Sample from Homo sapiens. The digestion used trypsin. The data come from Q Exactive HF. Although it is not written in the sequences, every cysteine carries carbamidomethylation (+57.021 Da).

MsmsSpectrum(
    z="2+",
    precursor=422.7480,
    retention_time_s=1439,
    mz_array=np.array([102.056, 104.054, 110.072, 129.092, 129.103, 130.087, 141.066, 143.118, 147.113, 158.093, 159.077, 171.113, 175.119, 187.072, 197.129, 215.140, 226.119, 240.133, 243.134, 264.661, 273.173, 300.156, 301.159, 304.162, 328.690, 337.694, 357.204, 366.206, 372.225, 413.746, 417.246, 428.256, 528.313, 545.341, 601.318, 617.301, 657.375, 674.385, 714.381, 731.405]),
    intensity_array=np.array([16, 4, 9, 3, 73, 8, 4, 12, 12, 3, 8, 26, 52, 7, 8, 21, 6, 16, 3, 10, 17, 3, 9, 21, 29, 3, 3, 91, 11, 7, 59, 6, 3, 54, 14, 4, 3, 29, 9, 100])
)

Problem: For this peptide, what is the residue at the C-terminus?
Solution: R = arginine.

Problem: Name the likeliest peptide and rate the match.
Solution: LGEKLER
Probability correct: 99%

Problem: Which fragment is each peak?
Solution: 102.056 [imm. E], 143.118 [a2], 158.093 [y1-17], 159.077 [internal GE-28], 171.113 [b2], 175.119 [y1], 187.072 [internal GE], 215.140 [internal LE-28], 243.134 [internal LE], 264.661 [y4-17^2], 273.173 [y4^2], 300.156 [b3], 304.162 [y2], 328.690 [y5-18^2], 337.694 [y5^2], 357.204 [y6-18^2], 366.206 [y6^2], 413.746 [precursor-18^2], 417.246 [y3], 528.313 [y4-17], 545.341 [y4], 674.385 [y5], 714.381 [y6-17], 731.405 [y6]